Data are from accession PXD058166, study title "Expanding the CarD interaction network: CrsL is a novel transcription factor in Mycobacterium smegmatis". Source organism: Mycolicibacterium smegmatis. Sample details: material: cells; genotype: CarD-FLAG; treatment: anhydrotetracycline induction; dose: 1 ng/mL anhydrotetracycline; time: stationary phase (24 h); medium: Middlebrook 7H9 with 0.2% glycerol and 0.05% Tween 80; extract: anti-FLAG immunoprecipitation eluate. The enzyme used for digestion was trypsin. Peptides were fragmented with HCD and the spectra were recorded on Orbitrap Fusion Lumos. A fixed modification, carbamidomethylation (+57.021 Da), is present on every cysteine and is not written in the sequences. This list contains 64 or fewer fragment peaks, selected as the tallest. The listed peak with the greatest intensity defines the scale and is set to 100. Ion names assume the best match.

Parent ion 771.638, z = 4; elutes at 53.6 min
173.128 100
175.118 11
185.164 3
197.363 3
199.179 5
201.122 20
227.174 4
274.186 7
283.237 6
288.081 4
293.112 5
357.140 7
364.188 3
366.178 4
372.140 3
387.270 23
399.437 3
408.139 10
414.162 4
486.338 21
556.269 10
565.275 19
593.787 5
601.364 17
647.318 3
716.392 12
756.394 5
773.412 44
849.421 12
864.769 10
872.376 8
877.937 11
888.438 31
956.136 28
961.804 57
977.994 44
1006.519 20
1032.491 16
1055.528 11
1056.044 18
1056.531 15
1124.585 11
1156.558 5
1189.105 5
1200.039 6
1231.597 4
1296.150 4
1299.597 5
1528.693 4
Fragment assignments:
ion	m/z
y1 +R	175.118
y2 +V	274.186
y3 +L	387.270
y4 +V	486.338
y5 +D	601.364
y6 +D	716.392
y7 +G	773.412
y8 +D	888.438
y10 +GS	1032.491
y11²⁺ +P	565.275
y12²⁺ +G	593.787
y20²⁺	1006.519
y21²⁺ +V	1056.044
y22²⁺ +H	1124.585
y23²⁺ +E	1189.105
y25²⁺ +DV	1296.150
y27³⁺ +YE	961.804
b2 +SI	201.122
b3 +Y	364.188
b13²⁺	756.394
b15²⁺ +GE	849.421
b18²⁺ +ISG	977.994
b25²⁺	1299.597
y11-H2O²⁺	556.269
a2	173.128
internal DGD	288.081
internal YE	293.112
internal PGSD	357.140
internal VEH	366.178
internal YED	408.139
internal PGSDG	414.162
Best hit: SIYEDVEHVALVRGEISGPGSDGDDVLVR - confident
Modifications: none; Calculated monoisotopic mass: 3082.5207 Da; Matched intensity: 81%; Cleavages seen: 20 of 28; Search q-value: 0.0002; From protein: Riboflavin biosynthesis protein RibBA (ribAB, I7GAE8); Organism: Mycolicibacterium smegmatis; Order not fixed by the main ion series: S1-I2, D5-V6, A10-R13, G14-E15, I16-S17, G20-S21